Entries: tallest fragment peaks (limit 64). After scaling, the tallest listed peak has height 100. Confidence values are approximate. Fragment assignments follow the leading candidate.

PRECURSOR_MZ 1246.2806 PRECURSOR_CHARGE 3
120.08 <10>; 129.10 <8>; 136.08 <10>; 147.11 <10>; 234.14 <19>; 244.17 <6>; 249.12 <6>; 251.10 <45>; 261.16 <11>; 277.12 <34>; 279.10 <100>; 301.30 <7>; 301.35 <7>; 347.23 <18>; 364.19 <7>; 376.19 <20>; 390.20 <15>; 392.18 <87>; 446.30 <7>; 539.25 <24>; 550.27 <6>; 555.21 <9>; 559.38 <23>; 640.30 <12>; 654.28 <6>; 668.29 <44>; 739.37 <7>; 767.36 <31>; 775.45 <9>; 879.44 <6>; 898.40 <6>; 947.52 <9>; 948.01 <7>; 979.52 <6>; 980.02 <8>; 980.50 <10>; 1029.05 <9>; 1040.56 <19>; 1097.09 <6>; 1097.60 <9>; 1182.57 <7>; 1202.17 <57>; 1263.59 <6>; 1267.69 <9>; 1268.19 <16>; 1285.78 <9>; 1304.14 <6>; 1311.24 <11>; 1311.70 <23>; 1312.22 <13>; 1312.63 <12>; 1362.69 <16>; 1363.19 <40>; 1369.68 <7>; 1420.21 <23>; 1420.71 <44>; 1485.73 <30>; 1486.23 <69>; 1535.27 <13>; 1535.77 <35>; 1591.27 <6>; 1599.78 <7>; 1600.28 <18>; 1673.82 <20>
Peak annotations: [(279.10, "b2"), (392.18, "b3"), (1486.23, "y26^2 iso1"), (1202.17, "y21^2"), (251.10, "a2"), (668.29, "b5"), (1420.71, "y25^2 iso1"), (1363.19, "y24^2 iso1"), (1535.77, "y27^2 iso1"), (277.12, "int(FE)"), (767.36, "b6"), (1485.73, "y26^2"), (539.25, "b4"), (1420.21, "y25^2"), (559.38, "y5"), (376.19, "int(FEV)"), (234.14, "y2"), (1040.56, "y18^2"), (1600.28, "y28^2 iso1"), (347.23, "y3"), (1268.19, "y22^2 iso1"), (1362.69, "y24^2"), (390.20, "int(IFE)"), (1535.27, "y27^2"), (640.30, "a5"), (261.16, "int(IF)"), (120.08, "imm. F"), (136.08, "imm. Y"), (147.11, "y1"), (1267.69, "y22^2"), (775.45, "y7"), (1097.60, "y19^2 iso1"), (947.52, "y16^2"), (1285.78, "y11"), (129.10, "y1-18"), (1599.78, "y28^2"), (364.19, "a3"), (739.37, "a6"), (446.30, "y4"), (1097.09, "y19^2"), (898.40, "b7"), (1591.27, "y28-17^2"), (249.12, "int(FE-28)")]
Candidate peptides:
1. DYIFEVMDCSMPLIGEHQVEDRQLITDLVISK (99%)
Chemical formula: C164H262N40O53S3
Matched intensity: 84%
Backbone bonds with an ion: 19 of 31
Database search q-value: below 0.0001
Protein match: Synapsin-2 (Syn2, Q64332)
Position in protein: 383-414

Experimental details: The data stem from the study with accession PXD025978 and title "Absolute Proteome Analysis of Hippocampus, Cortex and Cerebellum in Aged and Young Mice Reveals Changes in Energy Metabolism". The biological source of the sample is Mus musculus. Conditions of this sample: strain: C57BL/10J; extract: SDS lysate, MED FASP LysC and trypsin digest. Digestion protease: trypsin. These are HCD spectra acquired on Q Exactive HF.